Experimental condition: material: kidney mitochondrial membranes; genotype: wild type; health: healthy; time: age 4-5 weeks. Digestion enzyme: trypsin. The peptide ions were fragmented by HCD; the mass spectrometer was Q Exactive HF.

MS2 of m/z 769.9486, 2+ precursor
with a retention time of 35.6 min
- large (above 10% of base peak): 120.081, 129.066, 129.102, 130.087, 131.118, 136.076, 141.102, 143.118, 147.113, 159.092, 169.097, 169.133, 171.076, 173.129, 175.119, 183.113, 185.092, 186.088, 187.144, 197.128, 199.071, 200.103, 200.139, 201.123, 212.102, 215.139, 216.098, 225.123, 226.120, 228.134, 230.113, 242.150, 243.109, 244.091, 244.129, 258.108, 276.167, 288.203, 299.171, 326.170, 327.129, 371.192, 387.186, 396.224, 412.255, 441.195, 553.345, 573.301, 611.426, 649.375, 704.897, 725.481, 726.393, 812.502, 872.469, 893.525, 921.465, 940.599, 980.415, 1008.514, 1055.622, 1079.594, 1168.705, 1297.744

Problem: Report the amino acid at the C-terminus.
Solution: Arginine (R).

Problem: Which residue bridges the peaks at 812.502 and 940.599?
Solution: The spacing of 128.097 matches lysine (K), whose residue mass is 128.095.

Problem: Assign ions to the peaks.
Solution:
| m/z | ion |
|---|---|
| 175.119 | y(1) |
| 225.123 | b(2)-NH3 |
| 242.150 | b(2) |
| 288.203 | y(2) |
| 371.192 | b(3) |
| 611.426 | y(5) |
| 649.375 | y(11)++ |
| 704.897 | y(12)-NH3++ |
| 812.502 | y(7) |
| 940.599 | y(8) |
| 1008.514 | b(9)-NH3 |
| 1055.622 | y(9) |
| 1168.705 | y(10) |
| 1297.744 | y(11) |

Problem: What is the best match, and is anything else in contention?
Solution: LQELDKSNPILLR 99%